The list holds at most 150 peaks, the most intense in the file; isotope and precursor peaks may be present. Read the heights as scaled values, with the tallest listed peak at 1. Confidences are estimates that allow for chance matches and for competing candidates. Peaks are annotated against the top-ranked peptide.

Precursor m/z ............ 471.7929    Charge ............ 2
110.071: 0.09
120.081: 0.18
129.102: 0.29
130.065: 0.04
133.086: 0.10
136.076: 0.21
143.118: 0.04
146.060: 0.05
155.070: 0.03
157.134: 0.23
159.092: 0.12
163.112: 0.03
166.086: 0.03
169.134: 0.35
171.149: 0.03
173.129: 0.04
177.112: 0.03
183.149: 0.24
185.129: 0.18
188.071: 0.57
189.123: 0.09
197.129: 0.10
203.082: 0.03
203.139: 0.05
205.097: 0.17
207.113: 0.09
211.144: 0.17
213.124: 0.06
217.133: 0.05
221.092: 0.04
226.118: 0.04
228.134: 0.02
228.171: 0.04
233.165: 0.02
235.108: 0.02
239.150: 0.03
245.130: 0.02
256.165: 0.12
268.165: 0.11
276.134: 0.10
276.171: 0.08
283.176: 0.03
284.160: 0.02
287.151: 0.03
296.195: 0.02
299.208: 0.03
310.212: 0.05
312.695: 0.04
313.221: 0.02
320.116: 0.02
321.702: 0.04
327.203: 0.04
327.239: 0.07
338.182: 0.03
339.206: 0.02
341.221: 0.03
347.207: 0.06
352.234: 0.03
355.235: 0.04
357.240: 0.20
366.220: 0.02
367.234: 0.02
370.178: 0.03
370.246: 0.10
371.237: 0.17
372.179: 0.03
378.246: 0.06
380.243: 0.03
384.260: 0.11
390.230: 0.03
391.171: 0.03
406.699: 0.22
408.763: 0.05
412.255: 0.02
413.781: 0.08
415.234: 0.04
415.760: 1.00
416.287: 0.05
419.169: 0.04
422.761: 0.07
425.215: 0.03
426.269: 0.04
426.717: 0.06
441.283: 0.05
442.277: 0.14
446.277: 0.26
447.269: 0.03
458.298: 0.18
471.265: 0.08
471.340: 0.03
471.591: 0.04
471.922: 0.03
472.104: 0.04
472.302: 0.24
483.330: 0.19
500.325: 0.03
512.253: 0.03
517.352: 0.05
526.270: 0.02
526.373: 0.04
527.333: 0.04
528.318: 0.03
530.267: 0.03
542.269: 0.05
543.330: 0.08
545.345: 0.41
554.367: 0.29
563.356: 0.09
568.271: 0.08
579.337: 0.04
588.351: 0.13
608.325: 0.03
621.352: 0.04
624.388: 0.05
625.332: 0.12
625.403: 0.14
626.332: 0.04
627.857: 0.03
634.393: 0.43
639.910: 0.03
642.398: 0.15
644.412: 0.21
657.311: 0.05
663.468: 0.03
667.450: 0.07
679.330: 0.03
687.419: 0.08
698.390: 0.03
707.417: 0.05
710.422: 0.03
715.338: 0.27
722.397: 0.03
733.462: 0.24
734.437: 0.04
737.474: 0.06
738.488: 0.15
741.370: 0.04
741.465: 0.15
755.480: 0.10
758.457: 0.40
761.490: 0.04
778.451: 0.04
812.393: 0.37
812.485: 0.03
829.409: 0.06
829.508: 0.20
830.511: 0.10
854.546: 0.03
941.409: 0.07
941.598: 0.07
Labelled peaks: 157.134 a2, 159.092 imm. W, 185.129 b2, 205.097 y1, 228.171 a3, 233.165 b5-H2O++, 256.165 b3, 276.134 y2, 327.239 a4, 355.235 b4, 483.330 b5, 526.373 a6, 554.367 b6, 588.351 y5, 667.450 b7, 687.419 y6, 738.488 b8, 758.457 y7
Candidates:
1) LAAVKAIAW | 99%
Mods: none
Theoretical neutral mass: 941.5698 Da
Precursor error: +1.5 ppm
Share of listed intensity explained: 17%
From protein: Fizzy-related protein homolog (FZR1, Q9UM11)
Organism: Homo sapiens
Probable second peptide in the scan: LPVAFKVVA [z=2] - 189.123 y2, 211.144 b2, 310.212 b3, 416.287 y4, 528.318 b5, 563.356 y5, 634.393 y6, 733.462 y7, 755.480 b7, 830.511 y8, 854.546 b8

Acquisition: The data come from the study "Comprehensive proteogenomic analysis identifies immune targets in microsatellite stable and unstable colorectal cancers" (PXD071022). The sample derives from Homo sapiens. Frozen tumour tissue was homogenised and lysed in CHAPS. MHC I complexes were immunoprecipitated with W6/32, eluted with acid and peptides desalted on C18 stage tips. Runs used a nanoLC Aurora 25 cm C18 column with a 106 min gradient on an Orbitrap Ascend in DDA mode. Measurement was carried out with no protease digestion. Note that the instrument was Orbitrap Ascend.